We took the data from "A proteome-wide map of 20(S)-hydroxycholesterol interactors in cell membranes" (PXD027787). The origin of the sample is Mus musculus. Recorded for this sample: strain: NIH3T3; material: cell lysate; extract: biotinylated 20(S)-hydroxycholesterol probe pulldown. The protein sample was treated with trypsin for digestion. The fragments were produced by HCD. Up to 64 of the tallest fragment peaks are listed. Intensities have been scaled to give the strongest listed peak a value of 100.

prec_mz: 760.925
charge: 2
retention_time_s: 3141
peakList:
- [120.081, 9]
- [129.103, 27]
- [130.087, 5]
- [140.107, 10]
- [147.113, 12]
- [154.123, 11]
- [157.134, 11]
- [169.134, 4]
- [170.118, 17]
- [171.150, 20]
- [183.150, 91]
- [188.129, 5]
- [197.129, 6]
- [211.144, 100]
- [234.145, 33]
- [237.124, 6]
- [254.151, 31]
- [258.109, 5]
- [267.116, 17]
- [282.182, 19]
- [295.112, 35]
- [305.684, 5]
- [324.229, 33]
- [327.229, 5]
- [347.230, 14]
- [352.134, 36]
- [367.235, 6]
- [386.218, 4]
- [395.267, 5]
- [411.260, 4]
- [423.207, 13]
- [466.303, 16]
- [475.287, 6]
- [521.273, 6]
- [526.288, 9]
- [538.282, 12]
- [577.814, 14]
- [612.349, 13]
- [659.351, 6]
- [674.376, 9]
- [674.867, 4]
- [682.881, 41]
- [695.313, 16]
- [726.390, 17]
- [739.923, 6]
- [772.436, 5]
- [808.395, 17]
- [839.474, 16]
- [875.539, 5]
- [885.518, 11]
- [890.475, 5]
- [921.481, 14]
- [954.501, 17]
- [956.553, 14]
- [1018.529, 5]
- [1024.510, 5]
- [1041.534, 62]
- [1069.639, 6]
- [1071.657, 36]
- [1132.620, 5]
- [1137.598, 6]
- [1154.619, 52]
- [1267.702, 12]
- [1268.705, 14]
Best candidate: [Carbamyl]-IPLLSDLNHQISK (likely)
Precursor neutral mass: 1519.835 Da
What each peak is: 147.113 y1+, 234.145 y2+, 347.230 y3+, 475.287 y4+, 612.349 y5+, 726.390 y6+, 839.474 y7+, 954.501 y8+, 1041.534 y9+, 521.273 y9++, 1154.619 y10+, 577.814 y10++, 1267.702 y11+, 682.881 y12++, 254.151 b2+, 367.235 b3+, 130.087 y1-NH3+, 1024.510 y9-NH3+, 1137.598 y10-NH3+, 129.103 a1+, 324.229 int PLL, 411.260 int PLLS, 526.288 int PLLSD, 1268.705 y11+ M+1